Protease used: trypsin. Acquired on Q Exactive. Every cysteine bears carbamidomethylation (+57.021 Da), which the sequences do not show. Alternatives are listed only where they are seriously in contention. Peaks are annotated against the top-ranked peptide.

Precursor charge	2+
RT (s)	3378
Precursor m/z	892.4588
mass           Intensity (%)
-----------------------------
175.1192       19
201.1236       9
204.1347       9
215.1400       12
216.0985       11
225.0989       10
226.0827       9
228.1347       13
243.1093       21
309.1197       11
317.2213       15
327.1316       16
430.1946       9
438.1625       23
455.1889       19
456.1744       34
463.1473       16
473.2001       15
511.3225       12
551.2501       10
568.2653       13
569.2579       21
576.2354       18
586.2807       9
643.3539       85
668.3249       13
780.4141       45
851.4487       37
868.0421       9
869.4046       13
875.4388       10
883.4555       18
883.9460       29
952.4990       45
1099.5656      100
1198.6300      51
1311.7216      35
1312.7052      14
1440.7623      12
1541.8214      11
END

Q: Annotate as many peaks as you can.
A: 175.12: y1, 643.35: y6, 780.41: y7, 851.45: y8, 952.50: y9, 1099.57: y10, 1198.63: y11, 1311.72: y12, 1440.76: y13, 1541.82: y14, 243.11: b2, 473.20: b4, 586.28: b5, 225.10: b2-H2O, 226.08: b2-NH3, 327.13: b3-NH3, 455.19: b4-H2O, 456.17: b4-NH3, 569.26: b5-NH3, 668.32: b6-NH3, 883.46: prec-H2O 2+, 883.95: prec-NH3 2+, 216.10: int NT

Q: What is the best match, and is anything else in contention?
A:
1) QNTELVFTAHPTQAAR, 99%

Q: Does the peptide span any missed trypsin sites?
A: No missed cleavages.

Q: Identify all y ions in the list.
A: y1, y6, y7, y8, y9, y10, y11, y12, y13 and y14.

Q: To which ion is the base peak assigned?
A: At m/z 1099.5656 the ion is y10, which denotes the last 10 residues (FTAHPTQAAR), charge 1+.